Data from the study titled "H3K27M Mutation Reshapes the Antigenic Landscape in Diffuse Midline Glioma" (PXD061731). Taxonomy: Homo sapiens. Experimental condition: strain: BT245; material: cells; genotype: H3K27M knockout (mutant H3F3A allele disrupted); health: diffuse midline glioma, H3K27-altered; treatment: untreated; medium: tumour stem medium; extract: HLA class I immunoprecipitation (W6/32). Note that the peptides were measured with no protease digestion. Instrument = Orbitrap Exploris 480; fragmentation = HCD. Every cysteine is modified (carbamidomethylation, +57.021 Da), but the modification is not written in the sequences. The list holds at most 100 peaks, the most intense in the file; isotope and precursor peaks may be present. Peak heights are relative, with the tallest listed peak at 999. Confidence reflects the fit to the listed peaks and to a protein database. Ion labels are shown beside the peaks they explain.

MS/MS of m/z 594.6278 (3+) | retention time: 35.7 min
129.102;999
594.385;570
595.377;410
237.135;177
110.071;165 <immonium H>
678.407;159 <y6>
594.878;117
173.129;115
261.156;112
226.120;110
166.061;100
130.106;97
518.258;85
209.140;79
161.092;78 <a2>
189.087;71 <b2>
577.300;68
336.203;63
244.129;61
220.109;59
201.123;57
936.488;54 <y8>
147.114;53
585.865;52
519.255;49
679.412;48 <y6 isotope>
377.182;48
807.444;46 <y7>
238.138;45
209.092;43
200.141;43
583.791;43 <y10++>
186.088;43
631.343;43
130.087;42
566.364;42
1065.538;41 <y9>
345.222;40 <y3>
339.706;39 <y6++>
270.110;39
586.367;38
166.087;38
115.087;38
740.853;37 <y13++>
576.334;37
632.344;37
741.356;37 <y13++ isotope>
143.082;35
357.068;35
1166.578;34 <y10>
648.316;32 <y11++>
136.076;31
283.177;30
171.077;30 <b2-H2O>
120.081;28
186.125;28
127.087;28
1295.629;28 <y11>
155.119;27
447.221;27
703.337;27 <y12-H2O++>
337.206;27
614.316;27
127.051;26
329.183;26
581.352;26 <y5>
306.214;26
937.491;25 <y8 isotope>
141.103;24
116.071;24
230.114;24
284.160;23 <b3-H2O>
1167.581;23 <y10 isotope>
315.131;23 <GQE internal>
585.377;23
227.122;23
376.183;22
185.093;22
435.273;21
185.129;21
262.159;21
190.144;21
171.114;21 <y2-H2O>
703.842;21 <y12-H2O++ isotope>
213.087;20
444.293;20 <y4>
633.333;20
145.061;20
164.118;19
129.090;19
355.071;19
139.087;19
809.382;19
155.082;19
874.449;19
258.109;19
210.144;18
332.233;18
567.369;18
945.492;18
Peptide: TSLGQETEEEPHVRVA
P(correct): 99%
Mods: none; Elemental formula: C74H120N22O29; Calculated monoisotopic mass: 1780.8592 Da; Precursor mass error: +1.4 ppm; Matched intensity: 19%; Bonds covered: 11 of 15; Precursor neutral mass: 1780.862 Da